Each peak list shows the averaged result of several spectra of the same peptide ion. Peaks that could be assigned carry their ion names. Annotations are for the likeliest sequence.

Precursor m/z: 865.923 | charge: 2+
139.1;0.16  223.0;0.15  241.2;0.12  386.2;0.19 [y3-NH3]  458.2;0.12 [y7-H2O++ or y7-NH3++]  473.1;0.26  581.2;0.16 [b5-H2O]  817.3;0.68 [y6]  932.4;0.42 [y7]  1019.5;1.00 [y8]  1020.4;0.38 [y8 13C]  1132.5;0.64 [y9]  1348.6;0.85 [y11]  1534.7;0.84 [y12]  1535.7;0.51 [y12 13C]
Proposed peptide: PVWTDLSDWDILDR, probable, 90%
Modified residues: none
Molecular formula: C79H115N19O25
Calculated mass: 1729.8312 Da
Bonds covered: 6 of 13
Residues whose order the peaks leave open: P1-V2, T4-D5, W9-R14

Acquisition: organism=Zea mays. Peptide fragmentation: HCD. Fragment m/z values are accurate only to about 0.5.